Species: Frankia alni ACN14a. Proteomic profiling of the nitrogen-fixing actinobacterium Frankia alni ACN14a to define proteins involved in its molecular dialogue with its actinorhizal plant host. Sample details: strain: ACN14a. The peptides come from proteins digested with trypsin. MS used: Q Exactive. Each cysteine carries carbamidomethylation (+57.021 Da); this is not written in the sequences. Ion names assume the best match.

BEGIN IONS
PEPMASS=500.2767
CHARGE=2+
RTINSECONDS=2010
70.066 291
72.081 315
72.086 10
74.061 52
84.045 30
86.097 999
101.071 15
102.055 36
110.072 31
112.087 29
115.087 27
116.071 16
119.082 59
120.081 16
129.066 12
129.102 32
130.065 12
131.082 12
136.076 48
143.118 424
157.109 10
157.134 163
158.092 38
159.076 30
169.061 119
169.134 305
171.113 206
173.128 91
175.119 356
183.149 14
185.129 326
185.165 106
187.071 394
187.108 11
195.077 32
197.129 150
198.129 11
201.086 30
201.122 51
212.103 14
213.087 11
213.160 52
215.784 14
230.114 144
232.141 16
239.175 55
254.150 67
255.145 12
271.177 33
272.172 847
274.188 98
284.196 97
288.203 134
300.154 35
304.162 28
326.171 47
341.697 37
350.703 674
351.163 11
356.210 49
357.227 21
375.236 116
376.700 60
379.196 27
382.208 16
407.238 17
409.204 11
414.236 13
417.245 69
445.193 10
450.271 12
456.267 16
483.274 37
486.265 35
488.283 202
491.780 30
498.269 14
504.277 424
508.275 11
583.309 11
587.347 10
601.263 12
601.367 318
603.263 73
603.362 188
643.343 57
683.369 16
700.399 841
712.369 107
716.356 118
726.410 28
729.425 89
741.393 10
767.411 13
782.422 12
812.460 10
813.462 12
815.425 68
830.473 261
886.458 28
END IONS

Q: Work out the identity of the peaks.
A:
m/z 175.119: y1 +R
m/z 274.188: y2 +V
m/z 375.236: y3 +T
m/z 504.277: y4 +E
m/z 700.399: y6 +PV
m/z 350.703: y6++
m/z 187.071: b2 +EG
m/z 300.154: b3 +L
m/z 157.109: y1-H2O
m/z 158.092: y1-NH3
m/z 357.227: y3-H2O
m/z 486.265: y4-H2O
m/z 683.369: y6-NH3
m/z 341.697: y6-H2O++
m/z 169.061: b2-H2O
m/z 379.196: b4-H2O
m/z 102.055: a1
m/z 159.076: a2
m/z 169.134: int PV-CO
m/z 173.128: int TV-CO
m/z 197.129: int PV
m/z 201.122: int TV
m/z 326.171: int PVE
m/z 70.066: immonium P
m/z 72.081: immonium V
m/z 74.061: immonium T
m/z 84.045: immonium E-H2O
m/z 86.097: immonium L/I
m/z 112.087: immonium R-NH3
m/z 198.129: int PV iso1

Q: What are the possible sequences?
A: EGLPVETVR
Confidence: very likely, 90%
Alternative assignments: LAVLSEDPR (long shot, 10%)
Another sequence also explains some of the peaks.
Looks chimeric with: AVTQLALER (2+, m/z 500.79): b2 171.113, y2 304.162, y3 417.245, y4 488.283, y5 601.367, y6 729.425, y7 830.473